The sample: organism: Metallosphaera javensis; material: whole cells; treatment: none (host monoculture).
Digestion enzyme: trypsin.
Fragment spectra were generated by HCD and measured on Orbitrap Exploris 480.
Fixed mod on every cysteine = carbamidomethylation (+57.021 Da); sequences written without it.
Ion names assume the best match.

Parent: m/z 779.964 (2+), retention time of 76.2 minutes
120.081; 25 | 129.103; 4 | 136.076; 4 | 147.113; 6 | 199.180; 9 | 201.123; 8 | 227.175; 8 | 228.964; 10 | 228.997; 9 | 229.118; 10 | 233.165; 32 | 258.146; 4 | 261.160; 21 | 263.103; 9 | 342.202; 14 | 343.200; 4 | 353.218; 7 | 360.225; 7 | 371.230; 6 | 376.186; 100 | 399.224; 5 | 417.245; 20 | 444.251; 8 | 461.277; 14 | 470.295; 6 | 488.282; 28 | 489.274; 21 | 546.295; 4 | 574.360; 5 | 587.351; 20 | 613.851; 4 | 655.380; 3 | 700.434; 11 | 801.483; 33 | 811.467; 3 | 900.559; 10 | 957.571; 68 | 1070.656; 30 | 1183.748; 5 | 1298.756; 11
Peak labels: 120.081 [immonium F], 129.103 [y1-H2O], 147.113 [y1], 199.180 [int LL-CO], 201.123 [int VT], 227.175 [int LL], 229.118 [int DL], 233.165 [a2], 258.146 [int GVT], 261.160 [b2], 263.103 [int FD], 342.202 [int DLL], 343.200 [y3-NH3], 360.225 [y3], 371.230 [int LGVT], 376.186 [b3], 399.224 [int DLLG], 417.245 [y4], 461.277 [a4], 488.282 [y5], 489.274 [b4], 587.351 [y6], 700.434 [y7], 801.483 [y8], 900.559 [y9], 957.571 [y10], 1070.656 [y11], 1183.748 [y12], 1298.756 [y13]
Best candidate: LFDLLGVTIVAGNVK (firm)
Matched intensity: 90%
Cleavages seen: 12 of 14
Precursor neutral mass: 1557.913 Da